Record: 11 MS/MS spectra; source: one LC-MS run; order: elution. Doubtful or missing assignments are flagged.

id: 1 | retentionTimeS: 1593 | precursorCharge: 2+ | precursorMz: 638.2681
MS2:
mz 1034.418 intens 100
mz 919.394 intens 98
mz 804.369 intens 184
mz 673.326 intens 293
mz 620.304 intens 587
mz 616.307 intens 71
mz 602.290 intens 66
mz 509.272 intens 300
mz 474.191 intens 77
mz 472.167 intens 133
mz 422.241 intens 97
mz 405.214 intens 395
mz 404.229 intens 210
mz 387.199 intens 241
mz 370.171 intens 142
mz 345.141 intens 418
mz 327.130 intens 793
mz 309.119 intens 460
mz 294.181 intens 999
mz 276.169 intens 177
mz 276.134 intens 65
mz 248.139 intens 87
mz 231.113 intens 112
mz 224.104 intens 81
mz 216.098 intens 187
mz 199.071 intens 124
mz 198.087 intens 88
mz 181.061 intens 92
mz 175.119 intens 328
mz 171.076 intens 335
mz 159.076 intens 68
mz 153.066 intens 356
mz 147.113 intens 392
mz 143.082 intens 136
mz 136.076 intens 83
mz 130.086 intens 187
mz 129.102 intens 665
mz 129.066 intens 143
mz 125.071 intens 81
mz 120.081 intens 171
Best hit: [Acetyl]-AGADDMGTQPDR
Conf.: favoured, 80%
Other candidates: other (outside chance, 20%)
Assigned peaks:
175.119 → y1
387.199 → y3
616.307 → y5
673.326 → y6
804.369 → y7
919.394 → y8
1034.418 → y9
171.076 → b2
472.167 → b5
370.171 → y3-NH3
153.066 → b2-H2O
224.104 → b3-H2O
143.082 → a2

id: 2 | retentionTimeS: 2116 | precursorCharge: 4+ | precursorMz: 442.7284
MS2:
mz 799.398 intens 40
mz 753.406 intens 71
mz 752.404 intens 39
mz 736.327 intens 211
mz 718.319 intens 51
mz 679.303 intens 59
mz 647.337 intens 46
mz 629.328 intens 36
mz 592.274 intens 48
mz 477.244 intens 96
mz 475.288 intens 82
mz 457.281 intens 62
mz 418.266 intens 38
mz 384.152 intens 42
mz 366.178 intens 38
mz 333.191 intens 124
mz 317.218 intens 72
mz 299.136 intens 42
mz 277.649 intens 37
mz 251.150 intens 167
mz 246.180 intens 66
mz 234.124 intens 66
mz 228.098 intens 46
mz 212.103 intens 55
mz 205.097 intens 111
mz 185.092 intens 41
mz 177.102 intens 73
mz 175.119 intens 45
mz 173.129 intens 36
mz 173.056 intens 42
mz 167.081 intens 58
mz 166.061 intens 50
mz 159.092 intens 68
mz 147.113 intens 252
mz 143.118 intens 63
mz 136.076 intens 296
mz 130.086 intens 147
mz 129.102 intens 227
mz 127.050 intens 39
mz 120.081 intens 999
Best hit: LHDKYYTTVGN[Deamidated]GTAVK
Conf.: probable, 90%
Calculated monoisotopic mass: 1766.8839 Da
Protein: Glycine reductase complex selenoprotein GrdB2 (grdB-2, Q73KU8)
Assigned peaks:
147.113 → y1
246.180 → y2
317.218 → y3
418.266 → y4
475.288 → y5
647.337 → y7
251.150 → b2
366.178 → b3
129.102 → y1-H2O
130.086 → y1-NH3
457.281 → y5-H2O
629.328 → y7-H2O
477.244 → b4-NH3
136.076 → imm Y

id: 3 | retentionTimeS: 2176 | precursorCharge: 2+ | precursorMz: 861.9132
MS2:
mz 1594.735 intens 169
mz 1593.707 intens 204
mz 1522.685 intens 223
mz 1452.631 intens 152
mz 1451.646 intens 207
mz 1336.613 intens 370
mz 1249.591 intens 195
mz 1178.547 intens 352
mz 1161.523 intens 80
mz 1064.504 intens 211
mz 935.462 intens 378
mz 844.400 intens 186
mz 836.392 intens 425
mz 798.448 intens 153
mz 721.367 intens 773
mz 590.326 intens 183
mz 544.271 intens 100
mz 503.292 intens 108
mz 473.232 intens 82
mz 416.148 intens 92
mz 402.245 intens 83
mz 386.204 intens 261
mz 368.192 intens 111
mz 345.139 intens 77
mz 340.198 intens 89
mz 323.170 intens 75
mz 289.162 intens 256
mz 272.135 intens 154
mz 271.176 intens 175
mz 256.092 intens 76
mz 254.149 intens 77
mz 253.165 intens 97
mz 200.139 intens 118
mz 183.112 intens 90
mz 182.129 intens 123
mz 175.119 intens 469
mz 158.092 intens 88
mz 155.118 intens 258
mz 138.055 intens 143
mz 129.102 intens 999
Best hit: KAADSANEVDMSTINR at M+1
Conf.: secure, 99%
Calculated monoisotopic mass: 1720.8050 Da
Protein: Flagellar Assembly Protein A N-terminal region domain-containing protein (TDE_1398, Q73MV8)
Assigned peaks:
175.119 → y1
289.162 → y2
402.245 → y3
503.292 → y4
590.326 → y5
721.367 → y6
836.392 → y7
935.462 → y8
1064.504 → y9
1178.547 → y10
1249.591 → y11
1336.613 → y12
1451.646 → y13
1522.685 → y14
1593.707 → y15
200.139 → b2
271.176 → b3
386.204 → b4
473.232 → b5
544.271 → b6
158.092 → y1-NH3
272.135 → y2-NH3
1161.523 → y10-NH3
182.129 → b2-H2O
183.112 → b2-NH3
253.165 → b3-H2O
254.149 → b3-NH3
368.192 → b4-H2O
345.139 → internal-AADS

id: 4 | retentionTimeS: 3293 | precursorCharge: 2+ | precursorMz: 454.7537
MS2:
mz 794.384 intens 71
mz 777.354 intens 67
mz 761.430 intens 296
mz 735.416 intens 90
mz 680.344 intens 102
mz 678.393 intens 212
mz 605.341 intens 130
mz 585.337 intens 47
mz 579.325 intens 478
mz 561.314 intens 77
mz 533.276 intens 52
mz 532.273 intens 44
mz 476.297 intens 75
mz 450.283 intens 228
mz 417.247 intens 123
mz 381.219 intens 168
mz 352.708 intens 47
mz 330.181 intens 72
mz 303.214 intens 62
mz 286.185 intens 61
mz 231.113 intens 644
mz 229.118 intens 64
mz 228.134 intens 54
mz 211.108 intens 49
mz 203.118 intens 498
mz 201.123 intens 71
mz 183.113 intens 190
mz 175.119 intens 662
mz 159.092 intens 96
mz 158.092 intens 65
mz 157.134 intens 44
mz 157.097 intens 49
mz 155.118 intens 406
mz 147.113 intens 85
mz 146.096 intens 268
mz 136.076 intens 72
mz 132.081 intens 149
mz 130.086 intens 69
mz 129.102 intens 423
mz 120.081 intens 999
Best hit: [Delta:H(2)C(2)]-FGVEFKR
Conf.: outside chance, 35%
Other candidates: other (favoured, 65%)
Assigned peaks:
175.119 → y1
303.214 → y2
450.283 → y3
579.325 → y4
678.393 → y5
735.416 → y6
231.113 → b2
330.181 → b3
158.092 → y1-NH3
286.185 → y2-NH3
561.314 → y4-H2O
146.096 → a1
203.118 → a2
129.102 → internal-GV-CO
157.097 → internal-GV
201.123 → internal-VE-CO
211.108 → internal-VE-H2O
229.118 → internal-VE
120.081 → imm F

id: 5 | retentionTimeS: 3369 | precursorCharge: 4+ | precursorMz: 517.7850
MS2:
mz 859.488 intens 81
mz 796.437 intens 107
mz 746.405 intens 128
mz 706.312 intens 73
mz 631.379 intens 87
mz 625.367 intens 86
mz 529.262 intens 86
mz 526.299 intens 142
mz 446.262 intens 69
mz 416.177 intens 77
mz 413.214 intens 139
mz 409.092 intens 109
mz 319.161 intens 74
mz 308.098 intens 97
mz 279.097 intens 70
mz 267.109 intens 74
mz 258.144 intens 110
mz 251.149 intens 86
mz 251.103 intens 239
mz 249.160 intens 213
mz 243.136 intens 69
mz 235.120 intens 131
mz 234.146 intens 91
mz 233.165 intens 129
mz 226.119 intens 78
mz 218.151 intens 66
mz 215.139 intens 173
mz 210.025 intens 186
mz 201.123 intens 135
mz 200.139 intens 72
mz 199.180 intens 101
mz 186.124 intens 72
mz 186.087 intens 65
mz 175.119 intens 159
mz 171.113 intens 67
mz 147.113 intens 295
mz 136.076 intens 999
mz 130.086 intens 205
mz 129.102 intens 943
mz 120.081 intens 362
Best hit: LYDYNKGQILIDGKDIAK at M+1
Conf.: probable, 90%
Calculated monoisotopic mass: 2066.1048 Da
Protein: ABC transporter, ATP-binding/permease protein (TDE_0818, Q73PI1)
Assigned peaks:
147.113 → y1
218.151 → y2
446.262 → y4
631.379 → y6
746.405 → y7
859.488 → y8
129.102 → y1-H2O
130.086 → y1-NH3
200.139 → y2-H2O
201.123 → y2-NH3
249.160 → a2
416.177 → internal-DGKD
136.076 → imm Y

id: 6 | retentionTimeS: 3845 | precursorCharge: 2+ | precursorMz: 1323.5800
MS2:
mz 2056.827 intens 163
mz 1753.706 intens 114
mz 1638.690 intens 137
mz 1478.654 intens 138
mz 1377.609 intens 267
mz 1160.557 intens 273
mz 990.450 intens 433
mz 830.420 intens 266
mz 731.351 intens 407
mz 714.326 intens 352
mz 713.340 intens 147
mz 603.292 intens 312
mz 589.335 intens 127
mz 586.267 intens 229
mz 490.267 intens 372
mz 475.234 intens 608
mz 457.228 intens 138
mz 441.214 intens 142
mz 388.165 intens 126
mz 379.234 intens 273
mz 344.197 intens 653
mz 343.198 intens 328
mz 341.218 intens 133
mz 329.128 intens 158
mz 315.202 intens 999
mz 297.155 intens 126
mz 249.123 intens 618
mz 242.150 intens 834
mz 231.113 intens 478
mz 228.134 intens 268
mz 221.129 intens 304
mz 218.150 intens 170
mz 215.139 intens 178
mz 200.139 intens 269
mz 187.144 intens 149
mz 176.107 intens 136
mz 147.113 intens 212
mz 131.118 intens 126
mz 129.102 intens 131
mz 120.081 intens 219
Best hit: FTIQVSSEDC[Carbamidomethyl]TGC[Carbamidomethyl]GLC[Carbamidomethyl]VQQC[Carbamidomethyl]PAK at M+1
Conf.: secure, 99%
Calculated monoisotopic mass: 2644.1390 Da
Protein: Pyruvate ferredoxin/flavodoxin oxidoreductase family protein (TDE_0665, Q73PY0)
Assigned peaks:
147.113 → y1
218.150 → y2
315.202 → y3
475.234 → y4
603.292 → y5
731.351 → y6
830.420 → y7
990.450 → y8
1160.557 → y10
1377.609 → y12
1478.654 → y13
1638.690 → y14
1753.706 → y15
2056.827 → y18
249.123 → b2
490.267 → b4
589.335 → b5
129.102 → y1-H2O
200.139 → y2-H2O
586.267 → y5-NH3
714.326 → y6-NH3
231.113 → b2-H2O
344.197 → b3-H2O
221.129 → a2
187.144 → internal-TI-CO
215.139 → internal-TI
228.134 → internal-QV
242.150 → internal-IQ
329.128 → internal-C[Carbamidomethyl]PA
341.218 → internal-IQV
343.198 → internal-TIQ
388.165 → internal-C[Carbamidomethyl]VQ
120.081 → imm F

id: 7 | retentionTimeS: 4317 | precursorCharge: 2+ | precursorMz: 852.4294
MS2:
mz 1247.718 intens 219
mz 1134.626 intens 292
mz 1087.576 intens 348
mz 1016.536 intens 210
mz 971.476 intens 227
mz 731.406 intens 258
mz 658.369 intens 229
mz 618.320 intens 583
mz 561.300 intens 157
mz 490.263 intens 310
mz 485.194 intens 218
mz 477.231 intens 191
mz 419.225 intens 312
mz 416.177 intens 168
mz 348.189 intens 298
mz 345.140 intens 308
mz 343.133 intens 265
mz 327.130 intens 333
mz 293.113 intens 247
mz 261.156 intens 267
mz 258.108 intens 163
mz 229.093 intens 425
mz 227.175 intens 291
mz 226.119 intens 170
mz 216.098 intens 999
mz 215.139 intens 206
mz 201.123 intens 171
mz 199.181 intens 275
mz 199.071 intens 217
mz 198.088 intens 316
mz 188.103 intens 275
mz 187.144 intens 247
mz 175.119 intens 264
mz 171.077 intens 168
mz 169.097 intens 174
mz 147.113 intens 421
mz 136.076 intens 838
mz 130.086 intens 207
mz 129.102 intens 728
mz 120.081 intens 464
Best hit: NTEASIAADVIGAAASNK at M+1
Conf.: probable, 90%
Calculated monoisotopic mass: 1701.8533 Da
Protein: FMN-binding domain-containing protein (TDE_2463, Q73JS1)
Assigned peaks:
147.113 → y1
261.156 → y2
348.189 → y3
419.225 → y4
490.263 → y5
561.300 → y6
618.320 → y7
731.406 → y8
1016.536 → y11
1087.576 → y12
216.098 → b2
345.140 → b3
416.177 → b4
129.102 → y1-H2O
130.086 → y1-NH3
198.088 → b2-H2O
199.071 → b2-NH3
327.130 → b3-H2O
188.103 → a2
201.123 → internal-SI
258.108 → internal-AAD

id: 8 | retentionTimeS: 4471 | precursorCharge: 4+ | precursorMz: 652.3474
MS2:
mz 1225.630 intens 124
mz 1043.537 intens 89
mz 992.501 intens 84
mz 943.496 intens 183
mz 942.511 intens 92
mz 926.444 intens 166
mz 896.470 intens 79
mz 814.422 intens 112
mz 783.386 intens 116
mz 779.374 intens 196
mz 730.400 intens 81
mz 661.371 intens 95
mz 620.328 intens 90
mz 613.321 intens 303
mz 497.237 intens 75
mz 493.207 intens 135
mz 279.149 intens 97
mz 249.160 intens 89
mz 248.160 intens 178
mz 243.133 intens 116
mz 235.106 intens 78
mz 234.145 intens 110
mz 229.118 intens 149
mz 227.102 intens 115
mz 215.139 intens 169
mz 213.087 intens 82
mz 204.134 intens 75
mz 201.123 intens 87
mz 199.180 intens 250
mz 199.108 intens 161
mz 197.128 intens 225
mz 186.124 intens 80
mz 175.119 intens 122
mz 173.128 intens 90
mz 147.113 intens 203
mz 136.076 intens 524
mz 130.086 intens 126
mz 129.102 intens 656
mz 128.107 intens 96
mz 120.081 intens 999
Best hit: KIM[Oxidation]DFGAFVEILPGKEGLC[Carbamidomethyl]HISK at M+1
Conf.: probable, 90%
Calculated monoisotopic mass: 2604.3444 Da
Protein: Polyribonucleotide nucleotidyltransferase (pnp, Q73NW1)
Assigned peaks:
147.113 → y1
234.145 → y2
814.422 → y7
1225.630 → y11
613.321 → y11^2
779.374 → b7
926.444 → b8
896.470 → b16^2
129.102 → y1-H2O
130.086 → y1-NH3
120.081 → imm F

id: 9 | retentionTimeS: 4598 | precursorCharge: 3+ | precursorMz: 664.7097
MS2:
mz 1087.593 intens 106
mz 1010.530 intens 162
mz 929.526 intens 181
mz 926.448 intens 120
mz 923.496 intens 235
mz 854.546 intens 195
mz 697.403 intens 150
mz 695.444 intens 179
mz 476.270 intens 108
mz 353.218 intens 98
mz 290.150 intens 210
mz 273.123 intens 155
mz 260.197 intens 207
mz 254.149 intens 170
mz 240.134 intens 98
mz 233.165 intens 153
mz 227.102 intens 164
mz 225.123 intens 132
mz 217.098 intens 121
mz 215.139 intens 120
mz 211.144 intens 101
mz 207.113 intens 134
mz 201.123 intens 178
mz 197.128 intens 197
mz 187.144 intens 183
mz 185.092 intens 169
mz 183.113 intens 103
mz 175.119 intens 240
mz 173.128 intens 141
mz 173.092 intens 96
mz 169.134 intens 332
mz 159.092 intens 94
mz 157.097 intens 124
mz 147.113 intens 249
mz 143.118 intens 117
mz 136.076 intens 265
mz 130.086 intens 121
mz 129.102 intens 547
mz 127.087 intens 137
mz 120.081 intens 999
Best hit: KLSLPVGVTAVDSFTTDLK at M+1
Conf.: probable, 90%
Calculated monoisotopic mass: 1990.0987 Da
Protein: Antigen, putative (TDE_2542, Q73JZ7)
Assigned peaks:
147.113 → y1
260.197 → y2
476.270 → y4
926.448 → y8
695.444 → b7
129.102 → y1-H2O
130.086 → y1-NH3
923.496 → y18-NH3^2
254.149 → internal-PVG
353.218 → internal-PVGV
120.081 → imm F

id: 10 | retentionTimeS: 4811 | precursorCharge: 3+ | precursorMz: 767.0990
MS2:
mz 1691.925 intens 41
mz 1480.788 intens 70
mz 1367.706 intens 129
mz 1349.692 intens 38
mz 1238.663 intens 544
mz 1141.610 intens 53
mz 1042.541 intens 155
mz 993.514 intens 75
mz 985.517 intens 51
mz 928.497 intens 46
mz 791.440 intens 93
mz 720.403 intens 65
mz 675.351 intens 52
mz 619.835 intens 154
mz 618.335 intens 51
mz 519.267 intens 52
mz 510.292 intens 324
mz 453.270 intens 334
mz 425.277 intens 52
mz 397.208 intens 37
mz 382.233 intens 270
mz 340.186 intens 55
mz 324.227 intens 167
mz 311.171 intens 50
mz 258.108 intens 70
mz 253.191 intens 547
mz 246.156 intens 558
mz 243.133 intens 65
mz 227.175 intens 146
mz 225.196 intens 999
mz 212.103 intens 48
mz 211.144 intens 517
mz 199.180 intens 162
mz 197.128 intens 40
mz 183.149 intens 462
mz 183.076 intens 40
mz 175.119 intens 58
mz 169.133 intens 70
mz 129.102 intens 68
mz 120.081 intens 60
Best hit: [Delta:H(2)C(2)]-LLEAGVPIIEPVGGHAVFLDAR
Conf.: probable, 90%
Calculated monoisotopic mass: 2298.2736 Da
Protein: Tyrosine phenol-lyase (tpl, Q73NN4)
Assigned peaks:
175.119 → y1
246.156 → y2
311.171 → y5^2
720.403 → y6
791.440 → y7
928.497 → y8
985.517 → y9
1042.541 → y10
1141.610 → y11
1238.663 → y12
619.835 → y12^2
1367.706 → y13
1480.788 → y14
253.191 → b2
382.233 → b3
453.270 → b4
510.292 → b5
1349.692 → y13-H2O
675.351 → y13-H2O^2
225.196 → a2
425.277 → a4
169.133 → internal-VP-CO
183.149 → internal-PI-CO
197.128 → internal-VP
199.180 → internal-II-CO
211.144 → internal-PI
227.175 → internal-II
243.133 → internal-LE
258.108 → internal-EAG
324.227 → internal-PII
340.186 → internal-IEP
519.267 → internal-PVGGHA
120.081 → imm F

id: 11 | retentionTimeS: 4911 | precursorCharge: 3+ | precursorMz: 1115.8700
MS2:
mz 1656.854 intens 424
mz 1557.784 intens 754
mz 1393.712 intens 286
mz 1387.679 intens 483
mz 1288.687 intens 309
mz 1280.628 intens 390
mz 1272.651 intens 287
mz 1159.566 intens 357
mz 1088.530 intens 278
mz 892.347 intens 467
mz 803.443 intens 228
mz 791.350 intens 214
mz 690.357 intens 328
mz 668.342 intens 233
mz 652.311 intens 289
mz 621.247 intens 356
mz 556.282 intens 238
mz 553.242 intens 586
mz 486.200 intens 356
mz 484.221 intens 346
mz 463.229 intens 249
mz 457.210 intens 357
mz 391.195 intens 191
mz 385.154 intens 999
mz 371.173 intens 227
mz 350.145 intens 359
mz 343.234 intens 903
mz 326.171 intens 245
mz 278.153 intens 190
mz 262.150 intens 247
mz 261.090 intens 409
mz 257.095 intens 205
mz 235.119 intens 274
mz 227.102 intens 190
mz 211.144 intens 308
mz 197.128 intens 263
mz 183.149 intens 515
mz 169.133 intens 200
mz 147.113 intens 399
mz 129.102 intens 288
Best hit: AGEPLC[Carbamidomethyl]DGSFDPHDILNILGENALQNYLMK at M+1
Conf.: uncertain, 60%
Other candidates: other (uncertain, 40%)
Assigned peaks:
147.113 → y1
278.153 → y2
668.342 → y5
1280.628 → y11
1393.712 → y12
129.102 → y1-H2O

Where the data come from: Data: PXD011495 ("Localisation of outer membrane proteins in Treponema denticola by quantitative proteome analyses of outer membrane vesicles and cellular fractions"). Material from Treponema denticola ATCC 35405 was analysed. Recorded for this sample: strain: ATCC 35405. Proteolytic enzyme: trypsin. Source instrument: Q Exactive.